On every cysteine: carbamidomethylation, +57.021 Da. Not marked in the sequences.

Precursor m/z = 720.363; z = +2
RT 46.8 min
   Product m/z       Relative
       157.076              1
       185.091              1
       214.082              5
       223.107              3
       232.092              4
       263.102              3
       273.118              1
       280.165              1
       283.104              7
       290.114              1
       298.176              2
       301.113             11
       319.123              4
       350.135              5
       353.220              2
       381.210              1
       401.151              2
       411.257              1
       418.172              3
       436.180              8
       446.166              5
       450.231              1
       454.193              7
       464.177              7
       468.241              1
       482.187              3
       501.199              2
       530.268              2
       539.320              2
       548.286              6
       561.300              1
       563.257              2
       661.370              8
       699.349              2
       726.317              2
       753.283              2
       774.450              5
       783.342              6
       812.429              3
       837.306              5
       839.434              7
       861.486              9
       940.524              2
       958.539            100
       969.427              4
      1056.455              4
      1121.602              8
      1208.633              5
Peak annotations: y4 = 548.286, y5 = 661.370, y6 = 774.450, y7 = 861.486, y8 = 958.539, y9 = 1121.602, y9 2+ = 561.300, y10 = 1208.633, b3 = 232.092, b4 = 319.123, b5 = 482.187, y8-H2O = 940.524, b3-H2O = 214.082, b4-H2O = 301.113, b5-H2O = 464.177, a5 = 454.193, internal-PS = 185.091, internal-PSL-H2O = 280.165, internal-PSL = 298.176, internal-PSLL = 411.257, internal-PSLLQ = 539.320, internal-PSLLQC = 699.349
Top hit: SGSSYPSLLQCLK
How sure: 99%
Modified residues: only the fixed ones
Molecular formula: C62H102N16O21S
Theoretical neutral mass: 1438.7126 Da
Share of listed intensity explained: 70%
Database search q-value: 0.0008
Measured neutral mass: 1438.711 Da
Cleavage: one end was not made by the enzyme

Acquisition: Sample organism: Rattus rattus. The digest was prepared with trypsin. The experiment used LTQ Orbitrap Elite as its mass spectrometer.